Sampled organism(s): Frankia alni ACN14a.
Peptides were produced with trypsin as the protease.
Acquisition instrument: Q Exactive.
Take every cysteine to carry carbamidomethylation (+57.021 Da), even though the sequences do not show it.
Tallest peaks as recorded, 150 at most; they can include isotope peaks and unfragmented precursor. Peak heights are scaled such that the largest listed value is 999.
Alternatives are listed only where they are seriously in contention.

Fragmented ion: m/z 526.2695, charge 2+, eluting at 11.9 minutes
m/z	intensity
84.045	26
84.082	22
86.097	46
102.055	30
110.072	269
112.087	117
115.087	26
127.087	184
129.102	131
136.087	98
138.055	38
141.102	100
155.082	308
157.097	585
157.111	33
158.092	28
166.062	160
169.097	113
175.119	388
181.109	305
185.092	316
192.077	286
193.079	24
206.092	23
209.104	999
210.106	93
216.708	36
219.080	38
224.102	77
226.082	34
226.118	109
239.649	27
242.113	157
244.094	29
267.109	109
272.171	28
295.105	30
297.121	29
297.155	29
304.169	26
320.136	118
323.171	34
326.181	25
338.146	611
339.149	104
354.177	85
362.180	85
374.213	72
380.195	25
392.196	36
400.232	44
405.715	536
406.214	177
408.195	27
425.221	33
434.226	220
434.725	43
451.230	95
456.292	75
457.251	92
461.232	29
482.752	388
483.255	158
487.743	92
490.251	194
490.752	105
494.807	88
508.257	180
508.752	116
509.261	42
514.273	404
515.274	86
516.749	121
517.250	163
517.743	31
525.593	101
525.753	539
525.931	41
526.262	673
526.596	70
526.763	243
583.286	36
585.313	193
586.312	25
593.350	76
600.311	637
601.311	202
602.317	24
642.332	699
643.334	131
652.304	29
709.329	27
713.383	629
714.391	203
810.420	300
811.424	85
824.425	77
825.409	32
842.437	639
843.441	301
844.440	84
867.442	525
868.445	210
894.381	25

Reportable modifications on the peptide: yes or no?
The answer is no.

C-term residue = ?
That is arginine (R).

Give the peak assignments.
Imm-R-NH3 at 112.087, int. PG-CO at 127.087, int. PA-CO at 141.102, int. PG at 155.082, a2 at 157.097, y1-NH3 at 158.092, int. PA at 169.097, y1 at 175.119, b2 at 185.092, b3-H2O at 224.102, int. GPA at 226.118, b3 at 242.113, int. PAGA at 297.155, int. PGPA at 323.171, int. PAGAG at 354.177, int. PGPAG at 380.195, b5-H2O at 392.196, y4 at 400.232, y10++ at 405.715, y10++ isotope at 406.214, y11++ at 434.226, y11++ isotope at 434.725, y5 at 457.251, y12++ at 482.752, y12++ isotope at 483.255, y6 at 514.273, y6 isotope at 515.274, y7 at 585.313, y7 isotope at 586.312, y8 at 642.332, y8 isotope at 643.334, b9 at 652.304, y10 at 810.420, y10 isotope at 811.424, y11 at 867.442, y11 isotope at 868.445

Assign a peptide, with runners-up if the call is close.
SPGPAGAGGPGAR - 99%
Apparently also in the isolation window: AHELPEQAR, charge 2, m/z 525.77; its peaks: b2 at 209.104, b3 at 338.146, y3 at 374.213, b4 at 451.230, y5 at 600.311, y7 at 842.437